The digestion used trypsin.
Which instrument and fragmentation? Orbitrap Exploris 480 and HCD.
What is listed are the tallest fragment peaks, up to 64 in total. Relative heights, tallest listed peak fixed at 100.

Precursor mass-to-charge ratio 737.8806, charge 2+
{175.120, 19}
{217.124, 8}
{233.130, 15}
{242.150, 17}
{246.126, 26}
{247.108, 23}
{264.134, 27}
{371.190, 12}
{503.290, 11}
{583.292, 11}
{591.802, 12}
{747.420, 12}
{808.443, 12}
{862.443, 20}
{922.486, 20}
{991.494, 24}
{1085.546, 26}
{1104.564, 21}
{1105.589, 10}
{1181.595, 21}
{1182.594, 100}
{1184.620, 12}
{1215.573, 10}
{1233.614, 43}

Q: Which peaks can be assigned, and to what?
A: y10 = 1233.61; y8 = 991.49; y9 = 1104.56; y7 = 862.44; y1 = 175.12; b2 = 242.15; b3 = 371.19; y6 = 747.42; y4 = 503.29

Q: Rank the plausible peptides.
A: IQELEDMLAKER
Probability correct: 0.99

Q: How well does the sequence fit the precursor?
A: Referenced to the computed m/z of 737.8821, the error is -2.1 ppm.